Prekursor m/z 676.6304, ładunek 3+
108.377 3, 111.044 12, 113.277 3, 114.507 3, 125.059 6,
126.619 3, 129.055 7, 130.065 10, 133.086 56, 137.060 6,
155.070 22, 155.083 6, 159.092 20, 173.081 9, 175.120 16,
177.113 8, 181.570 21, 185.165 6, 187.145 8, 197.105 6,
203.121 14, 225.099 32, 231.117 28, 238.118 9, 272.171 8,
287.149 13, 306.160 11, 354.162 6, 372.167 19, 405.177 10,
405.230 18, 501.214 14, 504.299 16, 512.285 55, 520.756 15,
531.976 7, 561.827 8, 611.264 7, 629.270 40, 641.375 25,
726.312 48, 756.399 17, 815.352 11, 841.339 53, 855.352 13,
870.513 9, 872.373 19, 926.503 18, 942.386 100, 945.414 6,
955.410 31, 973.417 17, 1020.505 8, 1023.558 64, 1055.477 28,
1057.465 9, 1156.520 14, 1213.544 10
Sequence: SHFEQWGTLTDC[+119.0041]VVMR, very likely
Modifications: cysteinylation on C12
Molecular formula: C86H130N24O27S3
Monoisotopic mass: 2026.8699 Da
Neutral mass: 2026.869 Da
Residues the ladder does not order: S1-H2
Fragment annotation: 175.120 [y1]; 306.160 [y2]; 405.230 [y3]; 203.121 [y3^2]; 504.299 [y4]; 726.312 [y5]; 841.339 [y6]; 942.386 [y7]; 1055.477 [y8]; 1156.520 [y9]; 1213.544 [y10]; 225.099 [b2]; 372.167 [b3]; 501.214 [b4]; 629.270 [b5]; 815.352 [b6]; 872.373 [b7]; 973.417 [b8]; 354.162 [b3-18]; 611.264 [b5-18]; 855.352 [b7-17]; 955.410 [b8-18]; 197.105 [a2]; 231.117 [internal VM]; 405.177 [internal FEQ]; 159.092 [immonium W]

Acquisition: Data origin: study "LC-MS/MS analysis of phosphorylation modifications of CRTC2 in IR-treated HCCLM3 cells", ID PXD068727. Species: Homo sapiens. Conditions of this sample: strain: HCCLM3; material: cells; treatment: ionizing irradiation; extract: CRTC2 pull-down, tryptic digest. The digest was prepared with trypsin. Note that the data were acquired on Orbitrap Eclipse with HCD fragmentation.